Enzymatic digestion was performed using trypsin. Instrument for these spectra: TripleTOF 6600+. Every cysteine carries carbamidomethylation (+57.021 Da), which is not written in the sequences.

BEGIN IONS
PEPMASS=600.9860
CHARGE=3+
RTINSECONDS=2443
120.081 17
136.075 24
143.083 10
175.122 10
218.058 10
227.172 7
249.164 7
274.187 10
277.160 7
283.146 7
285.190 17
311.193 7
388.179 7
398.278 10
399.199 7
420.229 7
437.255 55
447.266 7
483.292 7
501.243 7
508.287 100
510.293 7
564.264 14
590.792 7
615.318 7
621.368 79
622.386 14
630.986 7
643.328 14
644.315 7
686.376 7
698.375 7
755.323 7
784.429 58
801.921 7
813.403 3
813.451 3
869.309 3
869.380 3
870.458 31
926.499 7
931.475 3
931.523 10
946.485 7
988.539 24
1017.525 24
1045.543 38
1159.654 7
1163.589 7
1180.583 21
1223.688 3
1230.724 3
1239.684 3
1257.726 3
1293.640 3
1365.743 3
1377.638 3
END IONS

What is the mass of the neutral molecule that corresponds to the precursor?
1799.936 Da, the result of (m/z minus 1.00728) times 3.

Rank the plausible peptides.
AAGLLGCIGGFYLAYVR (very high)

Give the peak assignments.
y1 175.122
y2 274.187
y3 437.255
y4 508.287
y5 621.368
y5 2+ 311.193
y6 784.429
y7 931.523
y8 988.539
y9 1045.543
b2 143.083
b6 483.292
b7 643.328
b10 870.458
b11 1017.525
b12 1180.583
y3-NH3 420.229
int(LAYV) 447.266
imm(F) 120.081
imm(Y) 136.075

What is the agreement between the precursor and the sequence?
Against the calculated m/z of 600.9870, the error is -1.7 ppm.

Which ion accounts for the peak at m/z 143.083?
The peak at m/z 143.083 is the ion b2, which here means the first 2 residues (AA), charge 1+.